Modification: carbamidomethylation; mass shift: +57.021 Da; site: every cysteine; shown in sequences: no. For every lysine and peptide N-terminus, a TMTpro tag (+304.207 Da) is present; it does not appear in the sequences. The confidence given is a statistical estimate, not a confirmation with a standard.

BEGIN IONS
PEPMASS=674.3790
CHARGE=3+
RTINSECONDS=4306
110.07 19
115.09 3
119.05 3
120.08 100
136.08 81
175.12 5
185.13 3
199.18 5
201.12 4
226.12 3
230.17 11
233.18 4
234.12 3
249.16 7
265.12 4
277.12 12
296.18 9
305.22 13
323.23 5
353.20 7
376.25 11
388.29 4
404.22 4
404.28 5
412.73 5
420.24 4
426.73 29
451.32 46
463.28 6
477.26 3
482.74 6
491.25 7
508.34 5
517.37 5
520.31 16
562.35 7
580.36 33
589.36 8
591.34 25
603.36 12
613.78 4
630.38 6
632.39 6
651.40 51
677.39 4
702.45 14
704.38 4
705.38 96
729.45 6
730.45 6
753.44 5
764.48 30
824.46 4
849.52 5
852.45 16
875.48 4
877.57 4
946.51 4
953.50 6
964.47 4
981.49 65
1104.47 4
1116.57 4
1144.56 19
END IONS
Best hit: ASGANFEYIIAEK (prob. 0.99)
PTMs: only the fixed ones
Elemental formula: C80[13C]14H147N17[15N]4O27
Calculated mass: 2020.1126 Da
Precursor error: +1.3 ppm
Bond coverage: 12 of 12
Source protein: Enoyl-CoA hydratase, mitochondrial (ECHS1, P30084)
Taxon: Homo sapiens
Precursor neutral mass: 2020.115 Da
Stretches of unproven order: none
Annotated peaks:
120.08 F immonium
136.08 Y immonium
185.13 int. IA
277.12 int. FE
305.22 intact tag
376.25 b1
451.32 y1
463.28 b2
520.31 b3
562.35 y2-H2O
580.36 y2
591.34 b4
651.40 y3
677.39 a5
705.38 b5
764.48 y4
824.46 a6
852.45 b6
877.57 y5
953.50 a7
964.47 b7-NH3
981.49 b7
1116.57 a8
1144.56 b8

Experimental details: Origin (species): Homo sapiens. Recorded for this sample: material: cells. Peptides were produced with trypsin as the protease. These are HCD spectra.